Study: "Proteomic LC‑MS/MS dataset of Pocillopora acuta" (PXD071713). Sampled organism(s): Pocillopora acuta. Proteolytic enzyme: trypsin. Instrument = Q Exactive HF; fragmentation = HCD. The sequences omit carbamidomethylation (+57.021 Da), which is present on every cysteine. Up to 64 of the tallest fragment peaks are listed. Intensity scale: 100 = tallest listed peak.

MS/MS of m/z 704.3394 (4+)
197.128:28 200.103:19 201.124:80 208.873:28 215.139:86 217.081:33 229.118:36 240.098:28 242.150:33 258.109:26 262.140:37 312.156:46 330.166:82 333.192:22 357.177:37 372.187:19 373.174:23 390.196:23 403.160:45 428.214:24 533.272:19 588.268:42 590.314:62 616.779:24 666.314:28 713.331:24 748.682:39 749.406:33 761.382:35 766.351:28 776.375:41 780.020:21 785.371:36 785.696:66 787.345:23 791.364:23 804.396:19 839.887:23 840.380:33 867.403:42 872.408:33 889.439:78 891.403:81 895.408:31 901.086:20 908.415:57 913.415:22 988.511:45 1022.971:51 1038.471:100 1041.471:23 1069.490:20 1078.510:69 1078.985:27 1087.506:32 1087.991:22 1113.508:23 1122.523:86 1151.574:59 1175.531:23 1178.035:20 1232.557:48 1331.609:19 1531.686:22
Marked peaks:
- b2-18, 197.128
- int. QA, 200.103
- int. SL, 201.124
- b2, 215.139
- int. TD, 217.081
- int. DL, 229.118
- int. LQ, 242.150
- y2, 262.140
- b3-18, 312.156
- b3, 330.166
- int. DLQ, 357.177
- y3-18, 372.187
- y3-17, 373.174
- y3, 390.196
- int. DLQA, 428.214
- y10^2+, 588.268
- y5, 590.314
- y11^2+, 616.779
- y12^2+, 666.314
- y20^3+, 748.682
- y14^2+, 766.351
- y7, 776.375
- y21^3+, 791.364
- y15^2+, 839.887
- y23^3+, 867.403
- y8, 891.403
- y24^3+, 901.086
- y16^2+, 908.415
- y18^2+, 1022.971
- y9, 1038.471
- y20-18^2+, 1113.508
- y20^2+, 1122.523
- y10, 1175.531
- y21-17^2+, 1178.035
- y11, 1232.557
- y12, 1331.609
- y14, 1531.686
Rank 1: ITDLQAQTQHFAEVGHFDADSLQDK - 99%
PTMs: none
Formula: C122H184N34O43
Precursor mass error: +1.0 ppm
Intensity explained: 62%
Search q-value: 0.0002
Observed mass: 2813.328 Da